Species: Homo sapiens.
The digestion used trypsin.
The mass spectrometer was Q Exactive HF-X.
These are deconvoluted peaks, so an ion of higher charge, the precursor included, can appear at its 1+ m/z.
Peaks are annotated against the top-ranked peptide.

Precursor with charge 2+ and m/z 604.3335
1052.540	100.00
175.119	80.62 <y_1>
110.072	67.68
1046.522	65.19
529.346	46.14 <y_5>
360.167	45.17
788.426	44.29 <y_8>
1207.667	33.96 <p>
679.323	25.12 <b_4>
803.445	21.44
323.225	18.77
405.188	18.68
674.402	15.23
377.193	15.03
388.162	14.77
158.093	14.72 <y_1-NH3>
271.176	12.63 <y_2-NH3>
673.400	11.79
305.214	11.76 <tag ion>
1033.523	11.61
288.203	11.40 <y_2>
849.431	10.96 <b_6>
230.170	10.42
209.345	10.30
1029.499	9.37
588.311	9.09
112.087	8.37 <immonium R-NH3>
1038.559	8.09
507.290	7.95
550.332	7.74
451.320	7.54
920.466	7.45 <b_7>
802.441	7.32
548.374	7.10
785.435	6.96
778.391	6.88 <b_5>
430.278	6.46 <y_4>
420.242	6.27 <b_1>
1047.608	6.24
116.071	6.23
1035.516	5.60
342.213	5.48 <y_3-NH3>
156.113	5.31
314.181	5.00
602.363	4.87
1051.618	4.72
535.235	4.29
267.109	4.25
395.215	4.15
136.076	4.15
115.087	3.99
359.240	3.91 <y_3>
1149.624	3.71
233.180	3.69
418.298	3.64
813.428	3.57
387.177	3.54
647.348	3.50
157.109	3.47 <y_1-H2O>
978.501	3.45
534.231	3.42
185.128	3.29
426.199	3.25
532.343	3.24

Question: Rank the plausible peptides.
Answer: (+304.21)-DSGDVAALR - 99%

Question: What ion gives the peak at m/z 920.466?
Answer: m/z 920.466 is identified as b_7, representing the first 7 residues (DSGDVAA), charge 1+.

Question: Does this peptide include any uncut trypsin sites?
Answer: No.